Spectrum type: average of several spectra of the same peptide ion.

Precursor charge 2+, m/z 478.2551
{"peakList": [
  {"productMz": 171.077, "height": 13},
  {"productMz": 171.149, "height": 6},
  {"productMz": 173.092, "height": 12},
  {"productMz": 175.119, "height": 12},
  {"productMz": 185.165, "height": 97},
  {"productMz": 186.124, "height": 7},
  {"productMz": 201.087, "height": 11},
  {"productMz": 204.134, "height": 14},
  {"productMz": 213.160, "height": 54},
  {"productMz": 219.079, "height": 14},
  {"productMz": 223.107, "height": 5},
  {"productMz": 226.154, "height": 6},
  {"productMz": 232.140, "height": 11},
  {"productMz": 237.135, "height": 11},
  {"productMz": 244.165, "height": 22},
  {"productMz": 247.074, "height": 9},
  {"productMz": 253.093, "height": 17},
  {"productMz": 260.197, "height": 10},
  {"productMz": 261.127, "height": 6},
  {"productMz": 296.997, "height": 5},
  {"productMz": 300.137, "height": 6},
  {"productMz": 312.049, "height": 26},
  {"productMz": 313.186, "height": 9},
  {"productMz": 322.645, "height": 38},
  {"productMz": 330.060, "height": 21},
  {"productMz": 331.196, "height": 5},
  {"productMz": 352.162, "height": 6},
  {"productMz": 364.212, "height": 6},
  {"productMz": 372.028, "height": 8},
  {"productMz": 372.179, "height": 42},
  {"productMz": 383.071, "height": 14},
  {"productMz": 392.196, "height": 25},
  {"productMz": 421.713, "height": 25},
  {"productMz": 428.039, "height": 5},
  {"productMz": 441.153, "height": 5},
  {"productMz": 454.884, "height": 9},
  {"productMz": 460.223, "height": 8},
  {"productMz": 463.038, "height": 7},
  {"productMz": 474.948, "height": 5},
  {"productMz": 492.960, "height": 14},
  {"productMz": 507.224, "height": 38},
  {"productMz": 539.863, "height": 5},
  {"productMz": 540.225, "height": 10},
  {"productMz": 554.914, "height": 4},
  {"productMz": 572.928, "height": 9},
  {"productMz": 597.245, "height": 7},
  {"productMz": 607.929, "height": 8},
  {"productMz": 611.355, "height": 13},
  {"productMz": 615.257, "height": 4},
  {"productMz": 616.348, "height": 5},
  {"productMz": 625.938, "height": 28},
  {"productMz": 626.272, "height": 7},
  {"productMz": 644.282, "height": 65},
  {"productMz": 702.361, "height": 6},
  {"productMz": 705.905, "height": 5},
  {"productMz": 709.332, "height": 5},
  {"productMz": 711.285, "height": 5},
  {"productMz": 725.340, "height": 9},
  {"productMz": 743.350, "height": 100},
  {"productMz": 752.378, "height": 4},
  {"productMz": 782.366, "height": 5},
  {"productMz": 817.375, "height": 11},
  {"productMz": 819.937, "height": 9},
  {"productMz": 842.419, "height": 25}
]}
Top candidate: IVVHDGMGK
Confidence in the match: 0.99
PTMs: none | Matched intensity: 58% | Backbone bonds with an ion: 6 of 8 | Protein's organism: Escherichia coli
Interpreted peaks:
mz,ion
204.134,y2
392.196,y4
507.224,y5
644.282,y6
322.645,y6^2
743.350,y7
372.179,y7^2
842.419,y8
421.713,y8^2
213.160,b2
752.378,b7
186.124,y2-18
626.272,y6-18
725.340,y7-18
185.165,a2
237.135,int(VH)
253.093,int(HD)
352.162,int(VHD)
441.153,int(HDGM)

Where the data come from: Organism(s): Escherichia coli. Fragment ions were generated by HCD.